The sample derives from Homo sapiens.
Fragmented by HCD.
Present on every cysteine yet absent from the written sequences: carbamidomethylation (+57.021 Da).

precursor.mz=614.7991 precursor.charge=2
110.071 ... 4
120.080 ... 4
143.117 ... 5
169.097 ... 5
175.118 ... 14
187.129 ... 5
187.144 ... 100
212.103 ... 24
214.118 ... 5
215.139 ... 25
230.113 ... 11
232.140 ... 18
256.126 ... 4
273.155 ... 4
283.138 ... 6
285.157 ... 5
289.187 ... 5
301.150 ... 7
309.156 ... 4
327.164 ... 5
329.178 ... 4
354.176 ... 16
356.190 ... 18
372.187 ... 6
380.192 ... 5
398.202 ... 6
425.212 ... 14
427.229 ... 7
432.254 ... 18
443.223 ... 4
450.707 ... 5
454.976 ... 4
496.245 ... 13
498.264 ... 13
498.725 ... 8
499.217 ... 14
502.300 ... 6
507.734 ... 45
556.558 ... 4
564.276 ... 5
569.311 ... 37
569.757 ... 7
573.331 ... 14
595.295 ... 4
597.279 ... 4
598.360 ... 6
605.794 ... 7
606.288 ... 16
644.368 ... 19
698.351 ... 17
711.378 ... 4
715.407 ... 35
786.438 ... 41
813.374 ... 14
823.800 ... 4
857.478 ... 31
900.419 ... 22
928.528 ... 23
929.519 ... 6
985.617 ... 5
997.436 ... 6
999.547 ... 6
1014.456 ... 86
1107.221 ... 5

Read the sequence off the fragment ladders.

For the precursor at m/z 614.7991 in charge state 2+, the neutral mass is 1227.584 Da.

Starting from water plus a proton (19.018), the y series reads from the C-terminus:
y1 175.118: +156.100 = R
y2 232.140: +57.022 = G
y4 432.254: +200.114 = a gap that may be L/I + S, or T + V (this step gives no order)
y5 569.311: +137.057 = H
y6 698.351: +129.040 = E
y7 813.374: +115.023 = D
y8 900.419: +87.045 = S
y9 1014.456: +114.037 = N
The last y ion falls 214.13 short of MH+, which corresponds to a gap that may be L/I + T (this step gives no order)

The b ions, taken from the N-terminus, build up from a proton (1.007):
b2 215.139: +214.132 = a gap that may be L/I + T (this step gives no order)
b3 329.178: +114.039 = N

Partial sequence: [214.132 Da]NSDEH[200.114 Da]GR.

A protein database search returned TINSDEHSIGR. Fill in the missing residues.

Gap 214.132 -> TI (214.132)
Gap 200.114 -> SI (200.116)
Calculated mass 1227.584 Da; observed 1227.584 Da.

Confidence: 99%
Peak labels: H immonium (110.071); y1 (175.118); a2 (187.144); b2 (215.139); y2 (232.140); y5(2+) (285.157); b3 (329.178); b4-18 (398.202); y4 (432.254); y8(2+) (450.707); y9-18(2+) (498.725); y9-17(2+) (499.217); y9(2+) (507.734); y10(2+) (564.276); y5 (569.311); precursor-18(2+) (605.794); precursor-17(2+) (606.288); y6 (698.351); y7 (813.374); y8 (900.419); y9-17 (997.436); y9 (1014.456)